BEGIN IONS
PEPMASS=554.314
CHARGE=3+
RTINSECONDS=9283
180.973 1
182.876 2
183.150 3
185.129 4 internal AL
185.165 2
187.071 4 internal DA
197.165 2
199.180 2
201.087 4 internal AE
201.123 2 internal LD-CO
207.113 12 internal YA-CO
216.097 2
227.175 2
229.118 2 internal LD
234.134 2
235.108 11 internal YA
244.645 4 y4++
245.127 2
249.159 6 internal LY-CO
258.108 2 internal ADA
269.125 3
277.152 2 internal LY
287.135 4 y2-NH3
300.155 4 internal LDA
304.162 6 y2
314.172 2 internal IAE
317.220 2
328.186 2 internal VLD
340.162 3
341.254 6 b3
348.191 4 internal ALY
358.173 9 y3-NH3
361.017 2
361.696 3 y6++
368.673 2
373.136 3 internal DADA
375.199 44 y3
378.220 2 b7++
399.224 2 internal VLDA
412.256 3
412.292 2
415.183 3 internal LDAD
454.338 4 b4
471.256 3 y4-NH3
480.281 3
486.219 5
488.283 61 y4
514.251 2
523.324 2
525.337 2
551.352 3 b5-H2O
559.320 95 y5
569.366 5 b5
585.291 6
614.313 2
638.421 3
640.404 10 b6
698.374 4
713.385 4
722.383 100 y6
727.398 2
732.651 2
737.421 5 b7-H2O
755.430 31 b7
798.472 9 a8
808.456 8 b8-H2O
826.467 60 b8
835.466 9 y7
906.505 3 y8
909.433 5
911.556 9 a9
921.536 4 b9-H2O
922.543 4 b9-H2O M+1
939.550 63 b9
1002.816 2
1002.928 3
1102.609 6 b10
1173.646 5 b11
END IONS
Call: KLVLDADALYAIAER
Confidence: confident
Molecular formula: C75H125N19O23
Calculated monoisotopic mass: 1659.9196 Da
Explained intensity: 88%
Backbone bonds with an ion: 11 of 14
Species: Chlorobaculum tepidum
Stretches of unproven order: K1-V3, E14-R15

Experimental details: The sample material stems from Chlorobaculum tepidum TLS. Experimental condition: material: whole cell lysate; time: 40 hours post incubation. Enzyme: trypsin. Fragmentation by HCD.